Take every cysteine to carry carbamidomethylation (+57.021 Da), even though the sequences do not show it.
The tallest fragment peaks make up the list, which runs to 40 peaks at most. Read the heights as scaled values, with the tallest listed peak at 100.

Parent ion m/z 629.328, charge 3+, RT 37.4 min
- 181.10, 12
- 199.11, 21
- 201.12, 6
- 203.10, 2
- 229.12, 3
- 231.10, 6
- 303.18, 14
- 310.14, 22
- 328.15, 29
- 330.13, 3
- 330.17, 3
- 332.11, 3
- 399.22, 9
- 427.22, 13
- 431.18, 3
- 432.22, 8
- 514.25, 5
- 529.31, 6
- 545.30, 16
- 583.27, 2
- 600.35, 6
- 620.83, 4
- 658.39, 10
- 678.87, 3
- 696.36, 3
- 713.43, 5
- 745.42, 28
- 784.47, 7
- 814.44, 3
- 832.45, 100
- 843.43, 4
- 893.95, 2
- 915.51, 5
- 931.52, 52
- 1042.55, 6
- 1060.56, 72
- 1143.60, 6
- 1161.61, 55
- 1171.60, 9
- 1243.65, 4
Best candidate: VTDDVLAEQMALAPEKR, very likely
Protein's organism: Chaetomium thermophilum
Fragment assignments:
- 181.10, 12 unassigned
- 199.11, 21 unassigned
- 201.12, 6 b2
- 203.10, 2 unassigned
- 229.12, 3 unassigned
- 231.10, 6 unassigned
- 303.18, 14 unassigned
- 310.14, 22 unassigned
- 328.15, 29 unassigned
- 330.13, 3 unassigned
- 330.17, 3 unassigned
- 332.11, 3 unassigned
- 399.22, 9 unassigned
- 427.22, 13 unassigned
- 431.18, 3 b4
- 432.22, 8 unassigned
- 514.25, 5 unassigned
- 529.31, 6 y4
- 545.30, 16 unassigned
- 583.27, 2 unassigned
- 600.35, 6 y5
- 620.83, 4 unassigned
- 658.39, 10 unassigned
- 678.87, 3 y12++
- 696.36, 3 b7-H2O
- 713.43, 5 y6
- 745.42, 28 unassigned
- 784.47, 7 y7
- 814.44, 3 unassigned
- 832.45, 100 unassigned
- 843.43, 4 y15++
- 893.95, 2 y16++
- 915.51, 5 y8
- 931.52, 52 unassigned
- 1042.55, 6 unassigned
- 1060.56, 72 unassigned
- 1143.60, 6 unassigned
- 1161.61, 55 unassigned
- 1171.60, 9 unassigned
- 1243.65, 4 y11

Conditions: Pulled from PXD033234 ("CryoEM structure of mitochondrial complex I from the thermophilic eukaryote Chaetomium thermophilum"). The sample material stems from Thermochaetoides thermophila. Sample details: material: purified mitochondrial complex I. Proteins were proteolysed with trypsin. Instrument used: Orbitrap Fusion Lumos. Fragmentation used: HCD.